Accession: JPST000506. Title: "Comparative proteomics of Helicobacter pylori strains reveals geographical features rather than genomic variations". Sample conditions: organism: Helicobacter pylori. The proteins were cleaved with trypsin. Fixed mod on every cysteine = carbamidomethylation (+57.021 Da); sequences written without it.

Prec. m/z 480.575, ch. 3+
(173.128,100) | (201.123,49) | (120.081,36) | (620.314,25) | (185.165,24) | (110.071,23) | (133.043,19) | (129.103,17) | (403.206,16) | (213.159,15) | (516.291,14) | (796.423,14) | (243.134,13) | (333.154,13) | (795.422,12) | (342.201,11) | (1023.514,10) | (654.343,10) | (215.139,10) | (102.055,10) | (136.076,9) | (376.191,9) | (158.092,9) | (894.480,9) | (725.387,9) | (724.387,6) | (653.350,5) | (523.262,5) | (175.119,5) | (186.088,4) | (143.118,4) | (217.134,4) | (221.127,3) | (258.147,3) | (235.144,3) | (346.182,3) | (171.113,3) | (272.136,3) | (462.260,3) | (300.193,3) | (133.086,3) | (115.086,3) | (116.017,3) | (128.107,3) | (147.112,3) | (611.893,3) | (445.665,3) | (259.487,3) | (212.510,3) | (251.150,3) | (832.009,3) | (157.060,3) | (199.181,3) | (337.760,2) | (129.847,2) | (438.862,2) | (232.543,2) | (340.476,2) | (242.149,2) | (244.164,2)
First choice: NAFLITCPFSNR
P(correct): 0.99
Mods: only the fixed ones
Theoretical neutral mass: 1438.7027 Da
Matched intensity: 21%
Backbone bonds with an ion: 6 of 11
Protein: Adenosine deaminase (HP_0267, O25046)
Position in protein: 279-290
Species: Helicobacter pylori
Precursor neutral mass: 1438.703 Da
Fragment assignments:
m/z 120.081: imm F
m/z 133.043: imm C(cam)
m/z 158.092: a2
m/z 175.119: y1
m/z 186.088: b2
m/z 272.136: y2-NH3
m/z 333.154: b3
m/z 376.191: y3
m/z 523.262: y4
m/z 620.314: y5
Likely interfering peptide: SLVLEVAAHLGGNR (3+, m/z 479.27): b2 201.123, b3 300.193, y3 346.182, y4 403.206, y5 516.291, y6 653.350, y7 724.387, y8 795.422